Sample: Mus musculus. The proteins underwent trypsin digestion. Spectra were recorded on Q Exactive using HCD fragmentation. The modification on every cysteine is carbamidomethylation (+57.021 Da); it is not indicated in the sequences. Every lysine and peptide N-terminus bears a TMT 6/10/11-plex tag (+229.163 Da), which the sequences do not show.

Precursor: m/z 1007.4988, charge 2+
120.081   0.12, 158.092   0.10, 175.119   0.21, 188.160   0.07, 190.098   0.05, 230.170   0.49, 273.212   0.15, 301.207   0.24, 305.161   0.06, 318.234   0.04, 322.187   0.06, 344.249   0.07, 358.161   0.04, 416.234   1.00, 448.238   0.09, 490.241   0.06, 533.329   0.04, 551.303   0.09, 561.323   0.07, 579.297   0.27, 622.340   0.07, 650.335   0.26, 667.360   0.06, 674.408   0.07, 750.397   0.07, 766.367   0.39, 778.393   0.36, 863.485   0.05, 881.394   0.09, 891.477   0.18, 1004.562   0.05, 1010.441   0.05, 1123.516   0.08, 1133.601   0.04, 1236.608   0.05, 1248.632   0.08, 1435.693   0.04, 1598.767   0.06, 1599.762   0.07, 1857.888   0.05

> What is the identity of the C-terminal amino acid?
Arginine (R).

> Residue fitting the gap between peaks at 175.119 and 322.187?
gap=147.068; residue=phenylalanine (F); residue mass=147.068

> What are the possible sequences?
ADYAQLLEDMQNAFR [high, 99%]

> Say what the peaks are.
416.234: b2+, 230.170: whole tag, 766.367: y6+, 778.393: b5+, 579.297: b3+, 650.335: b4+, 301.207: b1+, 175.119: y1+, 891.477: b6+, 273.212: a1+, 120.081: imm F, 158.092: y1-NH3+, 881.394: y7+, 551.303: a3+, 1248.632: b9+, 1123.516: y9+, 750.397: a5+, 1599.762: y13+ M+1, 622.340: a4+, 1598.767: y13+, 305.161: y2-NH3+, 322.187: y2+, 490.241: y4-NH3+, 1010.441: y8+, 863.485: a6+, 1004.562: b7+, 1236.608: y10+, 1435.693: y12+, 1133.601: b8+, 358.161: LED internal

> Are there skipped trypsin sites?
No, none.

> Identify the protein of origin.
V-type proton ATPase catalytic subunit A (Atp6v1a, P50516), residues 599 to 613.

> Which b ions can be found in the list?
b1, b2, b3, b4, b5, b6, b7, b8 and b9.

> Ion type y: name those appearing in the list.
y1, y2, y6, y7, y8, y9, y10, y12 and y13.